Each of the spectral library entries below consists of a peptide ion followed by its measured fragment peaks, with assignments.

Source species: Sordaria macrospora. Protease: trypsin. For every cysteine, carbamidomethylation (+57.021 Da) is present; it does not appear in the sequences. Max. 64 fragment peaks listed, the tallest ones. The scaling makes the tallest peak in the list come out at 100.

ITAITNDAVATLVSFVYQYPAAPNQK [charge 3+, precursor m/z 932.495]
- 197.1247 ... 5 [b2-H2O]
- 215.1394 ... 9 [b2]
- 235.1083 ... 4 [internal-SF]
- 240.1359 ... 2 [internal-PAA]
- 258.1464 ... 2 [y2-NH3]
- 268.1652 ... 14 [b3-H2O]
- 275.1715 ... 5 [y2]
- 282.1821 ... 4
- 286.1752 ... 6 [b3]
- 292.1291 ... 14 [internal-YQ]
- 328.1789 ... 2
- 334.1771 ... 4 [internal-VSF]
- 340.1612 ... 9 [internal-PNQ]
- 371.2642 ... 4 [a4]
- 391.2014 ... 2
- 393.2375 ... 2
- 399.2567 ... 2 [b4]
- 469.2426 ... 9 [y4-NH3]
- 486.2661 ... 100 [y4]
- 500.3053 ... 2 [b5]
- 527.2847 ... 6
- 536.7933 ... 1
- 553.3109 ... 3
- 557.3063 ... 20 [y5]
- 593.3314 ... 6
- 628.3417 ... 3 [y6]
- 642.3656 ... 3
- 725.3915 ... 91 [y7]
- 768.3881 ... 4
- 871.4478 ... 4
- 881.4620 ... 4 [b9-H2O]
- 887.4414 ... 4
- 888.4552 ... 45 [y8]
- 899.4694 ... 5 [b9]
- 900.4966 ... 3
- 970.5088 ... 4 [b10]
- 999.4952 ... 7 [y9-NH3]
- 1016.5153 ... 6 [y9]
- 1053.5505 ... 21 [b11-H2O]
- 1071.5588 ... 12 [b11]
- 1166.6234 ... 31 [b12-H2O]
- 1179.5879 ... 28 [y10]
- 1180.5750 ... 18
- 1279.6571 ... 5
- 1513.7600 ... 5
Estimated probability: 99%

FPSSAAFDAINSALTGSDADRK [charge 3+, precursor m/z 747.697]
- 175.1190 ... 3
- 184.0712 ... 7 [internal-NS-H2O]
- 185.0914 ... 5 [internal-PS]
- 187.1442 ... 3 [internal-LT-CO]
- 202.0819 ... 7 [internal-NS]
- 215.1387 ... 3 [internal-LT]
- 217.1333 ... 13 [a2]
- 228.0973 ... 5
- 228.1340 ... 4 [internal-IN]
- 245.1279 ... 10 [b2]
- 263.1031 ... 3 [internal-FD]
- 303.2139 ... 17 [y2]
- 317.1442 ... 3 [internal-SSAA]
- 332.1595 ... 5 [b3]
- 334.1393 ... 7 [internal-AFD]
- 343.1615 ... 3 [internal-PSSA]
- 405.1763 ... 4 [internal-AAFD]
- 414.1982 ... 5 [internal-DAIN]
- 481.7481 ... 3 [y9^2+]
- 489.2779 ... 14 [y4]
- 507.2192 ... 4
- 545.2338 ... 5
- 561.2687 ... 15 [b6]
- 604.3079 ... 6 [y5]
- 604.7791 ... 3
- 605.2901 ... 5
- 620.2649 ... 6
- 658.2892 ... 3
- 676.2957 ... 8
- 691.3371 ... 13 [y6]
- 708.3309 ... 4 [b7]
- 721.3098 ... 9
- 730.3379 ... 4 [y7-H2O]
- 823.3647 ... 14 [b8]
- 831.4000 ... 8 [y8-H2O]
- 834.3895 ... 3
- 841.4050 ... 4
- 849.4060 ... 100 [y8]
- 860.4059 ... 5
- 876.3965 ... 9 [b9-H2O]
- 876.9296 ... 4
- 894.3984 ... 41 [b9]
- 912.4404 ... 4
- 936.5468 ... 4
- 944.4747 ... 4 [y9-H2O]
- 955.9564 ... 4
- 962.4911 ... 51 [y9]
- 989.4599 ... 3 [b10-H2O]
- 990.4819 ... 4 [y20-NH3^2+]
- 992.4508 ... 5
- 998.9753 ... 3 [y20^2+]
- 999.4867 ... 10
- 1007.4845 ... 22 [b10]
- 1033.5303 ... 21 [y10]
- 1102.5421 ... 3 [y11-H2O]
- 1120.5652 ... 14 [y11]
- 1190.5392 ... 17 [b12-H2O]
- 1217.5895 ... 6 [y12-NH3]
- 1234.6039 ... 34 [y12]
- 1279.5822 ... 5 [b13]
- 1347.6573 ... 4
- 1348.6792 ... 3
- 1418.7120 ... 5 [y14]
- 1533.7323 ... 5 [y15]
Estimated probability: 95%

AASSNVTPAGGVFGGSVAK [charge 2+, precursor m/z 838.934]
- 126.4606 ... 1
- 143.0819 ... 2 [b2]
- 202.0826 ... 2 [internal-SN]
- 218.1518 ... 2 [y2]
- 230.1129 ... 2 [b3]
- 249.0998 ... 1
- 289.1147 ... 3 [internal-SSN]
- 299.1350 ... 2 [b4-H2O]
- 301.1508 ... 2 [internal-SNV]
- 315.1659 ... 1 [internal-NVT]
- 368.1538 ... 1
- 386.1664 ... 1
- 388.1848 ... 2 [internal-SSNV]
- 395.1678 ... 1
- 396.1530 ... 3
- 413.1797 ... 2 [b5-H2O]
- 414.1640 ... 3 [b5-NH3]
- 424.1809 ... 1
- 431.1824 ... 3 [b5]
- 441.2090 ... 1
- 459.2231 ... 3
- 461.2709 ... 1 [y5]
- 485.2335 ... 4
- 489.2300 ... 2
- 495.2214 ... 4
- 502.2613 ... 1 [a6]
- 512.2478 ... 3 [b6-H2O]
- 513.2292 ... 5 [b6-NH3]
- 518.2930 ... 6 [y6]
- 523.7858 ... 1 [y12^2+]
- 529.2788 ... 1 [internal-PAGGVF]
- 530.2559 ... 7 [b6]
- 542.2593 ... 1
- 578.2581 ... 1
- 586.2830 ... 2
- 596.2714 ... 3
- 613.2951 ... 4 [b7-H2O]
- 614.2770 ... 4 [b7-NH3]
- 631.3019 ... 6 [b7]
- 643.3209 ... 1
- 665.3630 ... 7 [y7]
- 730.3440 ... 1
- 764.4260 ... 1 [y8]
- 811.4133 ... 4
- 821.4412 ... 4 [y9]
- 829.4139 ... 3
- 878.4755 ... 9 [y10]
- 882.4442 ... 1
- 900.4579 ... 2
- 949.5129 ... 6 [y11]
- 983.4825 ... 1
- 1028.5515 ... 4 [y12-H2O]
- 1046.5634 ... 100 [y12]
- 1047.5482 ... 7
- 1103.5878 ... 5
- 1147.6058 ... 54 [y13]
- 1246.6863 ... 8 [y14]
- 1360.7217 ... 4 [y15]
Estimated probability: 99%

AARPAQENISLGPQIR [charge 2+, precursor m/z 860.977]
- 126.4333 ... 6
- 126.4481 ... 6
- 129.1024 ... 9
- 136.0755 ... 5
- 147.1136 ... 4
- 172.6394 ... 4
- 175.1192 ... 34 [y1]
- 186.0879 ... 4
- 226.1166 ... 4 [internal-PQ]
- 244.1656 ... 4
- 299.1821 ... 39 [b3]
- 301.7913 ... 16
- 317.1904 ... 3
- 419.4162 ... 4
- 496.2824 ... 5 [y4-NH3]
- 553.3116 ... 11 [y5-NH3]
- 570.3347 ... 12 [y5]
- 683.4211 ... 6 [y6]
- 697.8392 ... 5
- 703.3694 ... 6 [y13-NH3^2+]
- 711.8913 ... 12 [y13^2+]
- 724.3792 ... 10 [b7]
- 770.4554 ... 9 [y7]
- 781.4260 ... 10 [y14-NH3^2+]
- 785.2161 ... 5
- 851.9750 ... 8 [precursor-H2O^2+]
- 852.4628 ... 26 [precursor-NH3^2+]
- 951.4912 ... 10 [b9]
- 997.5764 ... 10 [y9]
- 1038.5222 ... 10 [b10]
- 1123.6296 ... 8 [a11]
- 1126.6228 ... 11 [y10]
- 1151.6188 ... 23 [b11]
- 1208.6389 ... 20 [b12]
- 1222.5632 ... 6
- 1422.7698 ... 100 [y13]
- 1433.7153 ... 8
- 1518.8110 ... 11
- 1546.8110 ... 10 [b15]
Estimated probability: 99%